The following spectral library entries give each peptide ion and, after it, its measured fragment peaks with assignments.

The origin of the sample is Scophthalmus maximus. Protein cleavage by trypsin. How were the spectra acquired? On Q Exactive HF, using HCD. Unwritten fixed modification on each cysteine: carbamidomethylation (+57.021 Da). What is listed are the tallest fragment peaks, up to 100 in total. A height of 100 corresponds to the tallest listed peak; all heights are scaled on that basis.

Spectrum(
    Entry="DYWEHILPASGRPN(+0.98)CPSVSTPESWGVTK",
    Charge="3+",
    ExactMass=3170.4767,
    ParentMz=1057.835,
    msms=[
    (110.071,15,"immonium H"),
    (117.539,11),
    (117.576,19),
    (117.614,18),
    (117.650,11),
    (117.687,7),
    (120.081,8),
    (129.102,12,"y1-H2O"),
    (136.076,8,"immonium Y"),
    (147.113,11,"y1"),
    (159.091,30,"immonium W"),
    (175.119,16),
    (225.973,7),
    (248.161,16,"y2"),
    (251.102,7,"a2"),
    (251.152,6,"internal HI"),
    (387.271,8),
    (404.250,13,"y4"),
    (465.180,7,"b3"),
    (502.296,10),
    (573.337,10),
    (590.326,9,"y5"),
    (677.363,10,"y6"),
    (681.334,17),
    (688.361,21),
    (689.355,7),
    (703.290,11),
    (713.850,7),
    (731.276,47,"b5"),
    (794.411,15),
    (801.451,8),
    (816.361,9,"y15-H2O 2+"),
    (817.387,7),
    (819.390,55,"b14 2+"),
    (844.362,60,"b6"),
    (846.414,10),
    (860.099,17),
    (876.902,13),
    (893.389,7),
    (899.394,6,"b15 2+"),
    (899.916,9),
    (903.455,14,"y8"),
    (916.465,14),
    (924.912,6),
    (925.407,11),
    (929.434,8),
    (946.458,9),
    (957.442,49,"b7"),
    (965.465,11),
    (980.468,8,"y18 2+"),
    (981.470,11),
    (982.442,7,"b17-H2O 2+"),
    (990.465,10),
    (999.447,7),
    (1019.827,20),
    (1022.496,6),
    (1024.503,8),
    (1025.477,7),
    (1028.171,7),
    (1031.506,23),
    (1032.491,11),
    (1041.505,6),
    (1043.161,7),
    (1044.178,9),
    (1046.500,9),
    (1048.984,10),
    (1051.832,21,"precursor-H2O 3+"),
    (1059.999,11),
    (1060.540,14),
    (1091.528,7,"y10"),
    (1099.500,7,"y21-NH3 2+"),
    (1107.554,8),
    (1108.030,100,"y21 2+"),
    (1156.049,8,"y22-NH3 2+"),
    (1160.584,9),
    (1162.567,7),
    (1164.575,56,"y22 2+"),
    (1176.564,8),
    (1194.561,77,"b10-H2O"),
    (1212.576,8,"b10"),
    (1221.104,30,"y23 2+"),
    (1237.607,9),
    (1238.586,7),
    (1249.075,10),
    (1289.648,14,"y24 2+"),
    (1290.648,18),
    (1291.133,11),
    (1291.586,9,"b23 2+"),
    (1305.611,9),
    (1307.655,12),
    (1308.629,10),
    (1354.665,14),
    (1374.701,8,"y13"),
    (1421.666,13),
    (1426.660,8),
    (1462.707,9),
    (1463.183,11),
    (1463.663,11),
    (1490.711,12),
    (1534.725,34,"y14")
]
)
Est. probability: 0.90

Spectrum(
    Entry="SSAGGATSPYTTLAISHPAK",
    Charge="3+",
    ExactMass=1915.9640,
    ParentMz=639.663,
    msms=[
    (110.071,14,"immonium H"),
    (120.081,19),
    (129.066,47,"internal AG"),
    (129.102,48,"y1-H2O"),
    (131.082,18,"internal SA-CO"),
    (136.076,29,"immonium Y"),
    (147.076,78,"a2"),
    (147.113,28,"y1"),
    (155.082,14,"internal AT-H2O"),
    (157.061,74,"b2-H2O"),
    (159.076,18,"internal SA"),
    (171.076,13),
    (173.093,14,"internal AT"),
    (175.071,75,"b2"),
    (175.119,26),
    (183.077,19),
    (186.087,26,"internal AGG"),
    (187.144,65,"internal TL-CO"),
    (197.129,12,"internal TL-H2O"),
    (199.107,19),
    (201.087,14),
    (215.139,38,"internal TL"),
    (227.103,28),
    (228.098,84,"b3-H2O"),
    (228.134,13),
    (229.130,12),
    (233.129,17,"internal PY-CO"),
    (243.134,26),
    (257.125,15,"internal AGGA"),
    (261.124,18,"internal PY"),
    (287.136,12,"internal GGAT"),
    (299.135,16),
    (303.131,12,"b4"),
    (315.203,62,"y3"),
    (355.125,59),
    (356.161,12),
    (374.169,12),
    (387.188,14),
    (405.197,22),
    (423.190,17),
    (427.195,14),
    (431.191,13,"b6"),
    (445.206,16),
    (452.261,15,"y4"),
    (518.283,21),
    (523.239,13),
    (532.244,22,"b7"),
    (532.757,18),
    (539.296,53,"y5"),
    (546.291,13),
    (590.291,12),
    (599.279,21),
    (608.300,17),
    (630.304,12),
    (630.813,26),
    (645.329,13),
    (649.859,99,"y12 2+"),
    (652.378,51,"y6"),
    (675.328,20),
    (681.347,50),
    (693.375,51,"y13 2+"),
    (708.370,18),
    (723.416,100,"y7"),
    (731.406,17),
    (743.898,25,"y14 2+"),
    (744.401,28,"y14 2+ M+1"),
    (792.373,17),
    (793.404,16),
    (807.924,19,"y16 2+"),
    (808.384,16),
    (810.390,35),
    (835.405,17),
    (836.482,56),
    (836.941,32),
    (846.435,29),
    (861.414,33),
    (862.407,12),
    (866.390,15),
    (871.957,13,"y18 2+"),
    (872.454,16,"y18 2+ M+1"),
    (906.419,16),
    (919.498,17),
    (921.447,24),
    (922.426,31),
    (923.452,20),
    (924.468,12),
    (937.548,47,"y9"),
    (979.473,12),
    (993.467,23),
    (1000.505,17),
    (1035.501,16),
    (1038.599,49,"y10"),
    (1050.512,17),
    (1051.500,40),
    (1053.490,16),
    (1064.502,44),
    (1201.666,13,"y11"),
    (1202.669,20,"y11 M+1"),
    (1298.714,97,"y12"),
    (1385.740,22,"y13")
]
)
Est. probability: 0.99

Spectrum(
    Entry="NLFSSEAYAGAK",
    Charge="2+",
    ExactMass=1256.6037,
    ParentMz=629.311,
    msms=[
    (110.071,5),
    (114.501,3),
    (120.081,36,"immonium F"),
    (129.102,40,"y1-H2O"),
    (130.087,4,"y1-NH3"),
    (136.076,11,"immonium Y"),
    (141.103,4),
    (147.113,15,"y1"),
    (155.118,8),
    (173.129,9),
    (175.120,4),
    (183.113,14),
    (198.125,2),
    (200.139,100,"a2"),
    (201.122,7,"y2-NH3"),
    (207.114,3,"internal FS-CO"),
    (209.094,3),
    (211.107,2,"b2-NH3"),
    (215.139,16),
    (226.121,4),
    (226.157,10),
    (228.134,36,"b2"),
    (229.119,3),
    (233.167,4,"internal LF-CO"),
    (235.109,4,"internal FS"),
    (240.135,5),
    (243.134,32),
    (244.166,68),
    (261.160,2,"internal LF"),
    (275.171,8,"y3"),
    (294.182,6),
    (299.175,4),
    (304.166,4),
    (316.166,7),
    (330.173,3),
    (337.190,2),
    (342.204,7),
    (346.209,10,"y4"),
    (357.210,2),
    (358.170,6),
    (375.202,16,"b3"),
    (387.243,3),
    (393.751,2),
    (415.234,11),
    (443.250,2),
    (471.250,5),
    (507.804,12),
    (509.271,7,"y5"),
    (515.789,6),
    (537.270,2),
    (543.331,9),
    (547.289,5),
    (563.321,4),
    (572.327,11),
    (576.798,3),
    (577.286,5),
    (580.315,8,"y6"),
    (596.822,2),
    (611.804,3),
    (612.300,4),
    (620.312,3),
    (620.810,3),
    (648.257,4),
    (654.370,4),
    (658.394,17),
    (666.268,2),
    (672.372,9),
    (709.355,7,"y7"),
    (719.295,3),
    (771.440,10),
    (775.420,2),
    (786.494,8),
    (796.385,18,"y8"),
    (828.346,2),
    (829.322,2),
    (847.411,2),
    (865.421,3),
    (866.402,2),
    (883.416,58,"y9"),
    (886.468,2),
    (898.481,2),
    (899.471,5),
    (900.477,5),
    (903.475,2),
    (914.503,6),
    (915.520,14),
    (929.408,4),
    (960.377,3),
    (996.533,3),
    (1012.465,5,"y10-H2O"),
    (1013.566,21),
    (1014.585,28),
    (1016.564,6),
    (1030.484,76,"y10"),
    (1040.449,2),
    (1058.445,3),
    (1143.657,4),
    (1144.644,3),
    (1145.459,3),
    (1153.560,7)
]
)
Est. probability: 0.99

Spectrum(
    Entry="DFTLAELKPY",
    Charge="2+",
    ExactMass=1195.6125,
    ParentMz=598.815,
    msms=[
    (110.071,12),
    (120.081,52,"immonium F"),
    (129.090,5),
    (129.102,91),
    (129.114,6),
    (130.066,4),
    (130.086,7),
    (136.076,31,"immonium Y"),
    (136.088,4),
    (141.103,4),
    (143.118,19),
    (147.113,10),
    (157.134,4,"internal LA-CO"),
    (159.092,5),
    (169.097,4),
    (169.134,7),
    (173.129,5),
    (175.119,12),
    (185.129,11,"internal LA"),
    (185.165,4),
    (187.144,29,"internal TL-CO"),
    (191.118,5),
    (197.129,6,"internal TL-H2O"),
    (199.108,6),
    (199.181,9),
    (201.087,12,"internal AE"),
    (201.124,6),
    (215.139,15,"internal TL"),
    (219.112,7),
    (227.102,5),
    (227.176,6),
    (228.134,5),
    (233.129,4),
    (235.078,4),
    (235.108,100,"a2"),
    (235.139,5),
    (242.186,29,"internal LK"),
    (256.202,14),
    (263.103,46,"b2"),
    (279.134,88,"y2"),
    (286.179,6,"internal TLA"),
    (314.171,30,"internal LAE"),
    (318.145,9),
    (346.139,47,"b3-H2O"),
    (364.150,35,"b3"),
    (371.229,7,"internal ELK"),
    (397.208,4),
    (401.204,4),
    (407.229,17,"y3"),
    (415.220,10,"internal TLAE"),
    (416.224,16),
    (427.255,11,"internal LAEL"),
    (431.229,8),
    (442.268,8,"internal AELK"),
    (459.219,13,"b4-H2O"),
    (460.230,4),
    (489.759,8),
    (492.248,5),
    (502.795,9),
    (503.289,4,"y4-NH3"),
    (509.774,4),
    (510.292,4),
    (518.285,29),
    (520.309,9,"y4"),
    (528.307,6),
    (530.262,4,"b5-H2O"),
    (545.282,4),
    (548.361,6),
    (585.332,4),
    (624.379,4),
    (631.353,4),
    (649.353,11,"y5"),
    (651.319,4),
    (659.304,8,"b6-H2O"),
    (677.323,8),
    (695.423,6),
    (716.391,6),
    (718.393,7),
    (720.392,39,"y6"),
    (767.436,5),
    (772.385,6,"b7-H2O"),
    (787.422,4),
    (807.446,3),
    (809.463,14),
    (813.359,4),
    (831.444,13),
    (833.477,16,"y7"),
    (834.468,5),
    (843.476,4),
    (858.464,8),
    (907.523,4),
    (908.518,4),
    (914.527,13),
    (934.529,11,"y8"),
    (938.508,18),
    (971.542,8),
    (1004.582,4),
    (1027.614,4),
    (1035.561,10),
    (1071.592,4)
]
)
Est. probability: 0.99

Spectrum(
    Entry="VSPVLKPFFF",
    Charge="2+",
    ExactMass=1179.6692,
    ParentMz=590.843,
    msms=[
    (110.071,10),
    (120.081,88,"immonium F"),
    (129.103,23),
    (136.076,15),
    (141.102,7),
    (145.097,10),
    (147.113,11),
    (157.097,12,"internal SP-CO"),
    (159.093,8),
    (159.113,37,"a2"),
    (166.086,46,"y1"),
    (169.134,79,"internal PV-CO"),
    (175.119,14),
    (183.114,6),
    (183.149,19),
    (185.091,11,"internal SP"),
    (185.946,5),
    (187.108,22,"b2"),
    (197.128,49,"internal PV"),
    (199.180,7),
    (211.144,13),
    (215.140,5),
    (217.136,7,"internal PF-CO"),
    (225.969,12),
    (228.133,7),
    (233.166,9),
    (242.154,6),
    (242.187,15,"internal LK"),
    (245.129,10,"internal PF"),
    (266.151,11,"b3-H2O"),
    (284.162,11,"b3"),
    (310.212,16,"internal PVL"),
    (313.155,25,"y2"),
    (392.198,13,"internal PFF"),
    (401.257,45),
    (415.250,12),
    (438.308,14,"internal PVLK"),
    (497.793,100,"y8 2+"),
    (504.300,27),
    (520.298,11),
    (557.274,46,"y4"),
    (573.313,7),
    (582.317,7),
    (617.338,9),
    (633.381,6),
    (637.348,24),
    (650.395,6),
    (682.434,12,"internal PVLKPF"),
    (685.370,27,"y5"),
    (796.461,9),
    (797.463,27),
    (798.455,84,"y6"),
    (829.503,23),
    (830.493,11),
    (897.523,20,"y7"),
    (910.546,13),
    (920.505,16),
    (994.577,25,"y8"),
    (1007.609,14)
]
)
Est. probability: 0.99

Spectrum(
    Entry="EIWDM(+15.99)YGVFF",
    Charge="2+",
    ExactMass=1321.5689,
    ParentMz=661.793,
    msms=[
    (110.071,2),
    (120.081,100,"immonium F"),
    (129.102,3),
    (130.086,1),
    (136.076,7,"immonium Y"),
    (147.113,2),
    (159.092,7,"immonium W"),
    (166.086,27,"y1"),
    (173.128,2),
    (175.119,3),
    (185.165,1),
    (197.129,3),
    (199.181,1),
    (201.124,2),
    (211.144,1),
    (215.139,6,"a2"),
    (219.149,1),
    (229.119,1),
    (229.154,2),
    (233.165,1),
    (243.134,2,"b2"),
    (246.127,1),
    (263.069,2,"internal DM(+15.99)"),
    (267.150,1),
    (302.115,2,"internal WD"),
    (311.106,2,"internal M(+15.99)Y"),
    (313.155,25,"y2"),
    (426.135,1,"internal DM(+15.99)Y"),
    (439.203,1),
    (449.147,5,"internal WDM(+15.99)"),
    (467.196,1,"internal M(+15.99)YGV"),
    (483.153,3,"internal DM(+15.99)YG"),
    (526.230,4,"b4-H2O"),
    (544.239,1,"b4"),
    (554.229,1),
    (582.217,2),
    (584.219,1),
    (612.207,2,"internal WDM(+15.99)Y"),
    (616.310,1),
    (652.363,1),
    (669.227,2),
    (673.261,4,"b5-H2O"),
    (691.272,3,"b5"),
    (704.311,1),
    (711.269,1),
    (740.303,2),
    (768.286,1),
    (785.429,1),
    (786.449,1),
    (790.339,1,"b6-CH4SO"),
    (813.488,1),
    (824.358,1),
    (829.357,1),
    (836.344,1),
    (847.359,3,"b7-CH4SO"),
    (849.434,1),
    (854.340,2,"b6"),
    (883.374,1),
    (893.348,4,"b7-H2O"),
    (897.336,1),
    (908.442,1),
    (911.359,6,"b7"),
    (918.443,1),
    (935.515,1),
    (946.428,4,"b8-CH4SO"),
    (982.432,2,"a8"),
    (992.427,1),
    (1010.425,3,"b8"),
    (1011.445,1),
    (1021.512,1)
]
)
Est. probability: 0.99